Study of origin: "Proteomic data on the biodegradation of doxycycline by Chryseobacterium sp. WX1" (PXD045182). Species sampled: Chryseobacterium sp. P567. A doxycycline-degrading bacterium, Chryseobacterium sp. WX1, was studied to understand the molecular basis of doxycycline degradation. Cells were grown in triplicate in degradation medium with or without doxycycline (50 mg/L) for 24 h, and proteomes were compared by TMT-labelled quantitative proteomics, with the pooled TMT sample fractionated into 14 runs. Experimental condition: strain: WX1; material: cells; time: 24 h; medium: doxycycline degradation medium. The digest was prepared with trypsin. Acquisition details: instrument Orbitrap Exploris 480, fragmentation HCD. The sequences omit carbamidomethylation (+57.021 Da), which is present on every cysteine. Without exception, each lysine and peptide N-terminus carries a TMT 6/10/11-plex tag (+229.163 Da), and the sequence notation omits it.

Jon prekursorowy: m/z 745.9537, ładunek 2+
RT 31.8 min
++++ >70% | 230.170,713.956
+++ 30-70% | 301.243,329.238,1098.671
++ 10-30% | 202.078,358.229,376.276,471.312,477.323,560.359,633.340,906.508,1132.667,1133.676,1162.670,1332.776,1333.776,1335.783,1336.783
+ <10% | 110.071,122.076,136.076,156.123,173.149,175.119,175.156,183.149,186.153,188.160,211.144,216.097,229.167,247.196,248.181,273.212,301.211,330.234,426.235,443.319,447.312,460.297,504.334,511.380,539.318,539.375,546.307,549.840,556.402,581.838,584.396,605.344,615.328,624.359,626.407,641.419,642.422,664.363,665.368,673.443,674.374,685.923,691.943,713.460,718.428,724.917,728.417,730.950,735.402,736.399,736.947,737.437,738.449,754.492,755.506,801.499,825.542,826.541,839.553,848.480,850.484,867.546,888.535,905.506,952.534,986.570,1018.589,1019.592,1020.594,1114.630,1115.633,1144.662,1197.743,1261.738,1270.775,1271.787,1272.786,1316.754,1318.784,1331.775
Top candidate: VPISQIM[Oxidation]TK, very strong
PTMs: oxidation on M7; Theoretical neutral mass: 1489.8944 Da; Error: -1.0 ppm; Bonds covered: 7 of 8; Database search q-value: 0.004; From protein: CBS domain-containing protein (EU348_01205, A0A411DHM5); Position in protein: 5-13; Measured neutral mass: 1489.893 Da
What each peak is:
- 230.170: tag ion
- 301.243: a(1)
- 329.238: b(1)
- 376.276: y(1)
- 426.235: int. PISQ
- 460.297: y(2)-NH3
- 477.323: y(2)
- 511.380: a(3)
- 539.318: int. PISQI
- 539.375: b(3)
- 549.840: y(8)-CH4SO 2+
- 560.359: y(3)-CH4SO
- 581.838: y(8) 2+
- 624.359: y(3)
- 626.407: b(4)
- 673.443: y(4)-CH4SO
- 713.956: precursor-CH4SO 2+
- 736.947: precursor-H2O 2+
- 737.437: y(4)
- 801.499: y(5)-CH4SO
- 839.553: a(6)
- 848.480: y(5)-NH3
- 867.546: b(6)
- 888.535: y(6)-CH4SO
- 952.534: y(6)
- 1098.671: y(8)-CH4SO
- 1115.633: b(8)
- 1144.662: y(8)-H2O
- 1162.670: y(8)